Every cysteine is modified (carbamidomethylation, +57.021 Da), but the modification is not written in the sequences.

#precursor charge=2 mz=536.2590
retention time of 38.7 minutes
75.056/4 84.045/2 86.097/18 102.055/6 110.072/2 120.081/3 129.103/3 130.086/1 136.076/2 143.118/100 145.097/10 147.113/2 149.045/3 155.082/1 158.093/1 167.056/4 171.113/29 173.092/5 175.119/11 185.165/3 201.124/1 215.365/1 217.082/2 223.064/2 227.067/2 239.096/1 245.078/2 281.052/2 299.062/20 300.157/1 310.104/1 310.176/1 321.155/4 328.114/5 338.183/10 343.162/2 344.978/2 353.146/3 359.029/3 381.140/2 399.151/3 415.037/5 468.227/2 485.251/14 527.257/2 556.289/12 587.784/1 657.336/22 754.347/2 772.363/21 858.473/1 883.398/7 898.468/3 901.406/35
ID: GIEDTAFYR (very high, 99%)
Molecular formula: C48H70N12O16
Calculated mass: 1070.5033 Da
Explained intensity: 80%
Bonds covered: 7 of 8
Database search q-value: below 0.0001
Protein's organism: Frankia alni
Measured neutral mass: 1070.503 Da
Order not fixed by the main ion series: G1-I2
Fragment annotation:
mz,ion
84.045,Imm-E-H2O
86.097,Imm-L/I
102.055,Imm-E
120.081,Imm-F
136.076,Imm-Y
143.118,a2
145.097,TA-CO internal
155.082,TA-H2O internal
158.093,y1-NH3
171.113,b2
173.092,TA internal
175.119,y1
217.082,DT internal
227.067,ED-H2O internal
245.078,ED internal
300.157,b3
321.155,y2-NH3
338.183,y2
468.227,y3-NH3
485.251,y3
527.257,precursor-H2O²⁺
556.289,y4
657.336,y5
754.347,y6-H2O
772.363,y6
883.398,y7-H2O
901.406,y7

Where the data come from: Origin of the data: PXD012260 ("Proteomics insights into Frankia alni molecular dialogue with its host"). The biological source of the sample is Frankia alni ACN14a. Conditions of this sample: strain: ACN14a. Digestion enzyme: trypsin. The mass spectrometer was Q Exactive.